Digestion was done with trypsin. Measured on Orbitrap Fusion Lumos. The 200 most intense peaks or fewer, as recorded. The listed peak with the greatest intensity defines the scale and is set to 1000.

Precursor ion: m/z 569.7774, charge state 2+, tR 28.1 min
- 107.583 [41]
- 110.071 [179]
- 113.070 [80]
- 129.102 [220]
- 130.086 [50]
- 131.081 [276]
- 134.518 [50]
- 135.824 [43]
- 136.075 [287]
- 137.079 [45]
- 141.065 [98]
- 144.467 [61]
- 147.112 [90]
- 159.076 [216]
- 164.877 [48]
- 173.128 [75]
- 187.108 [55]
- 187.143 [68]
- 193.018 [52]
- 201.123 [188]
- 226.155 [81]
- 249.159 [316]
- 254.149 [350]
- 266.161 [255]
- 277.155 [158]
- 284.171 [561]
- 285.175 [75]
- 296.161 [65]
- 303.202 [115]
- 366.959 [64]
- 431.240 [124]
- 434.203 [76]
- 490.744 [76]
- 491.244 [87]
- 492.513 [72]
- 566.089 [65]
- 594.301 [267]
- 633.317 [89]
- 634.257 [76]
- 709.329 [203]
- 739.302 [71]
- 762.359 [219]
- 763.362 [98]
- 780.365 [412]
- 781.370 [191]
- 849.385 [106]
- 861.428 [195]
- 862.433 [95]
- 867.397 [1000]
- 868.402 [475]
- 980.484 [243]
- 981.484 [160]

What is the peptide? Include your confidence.
GTLSADYFHK
Reliability: near certain, 99%

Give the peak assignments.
{"110.07": "imm(H)", "129.10": "y1-H2O", "130.09": "y1-NH3", "131.08": "a2", "136.08": "imm(Y)", "137.08": "imm(Y) iso1", "141.07": "b2-H2O", "147.11": "y1", "159.08": "b2", "173.13": "int(LS-CO)", "201.12": "int(LS)", "254.15": "b3-H2O", "266.16": "y2-H2O", "284.17": "y2", "285.18": "y2 iso1", "431.24": "y3", "434.20": "y7++", "490.74": "y8++", "491.24": "y8++ iso1", "594.30": "y4", "709.33": "y5", "762.36": "y6-H2O", "763.36": "y6-H2O iso1", "780.37": "y6", "781.37": "y6 iso1", "849.39": "y7-H2O", "867.40": "y7", "868.40": "y7 iso1", "980.48": "y8", "981.48": "y8 iso1"}

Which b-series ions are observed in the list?
b2.

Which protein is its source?
succinate dehydrogenase (Fjoh_3325, A5FEM1), residues 494 to 503.

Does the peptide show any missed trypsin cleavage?
Missed cleavages: none.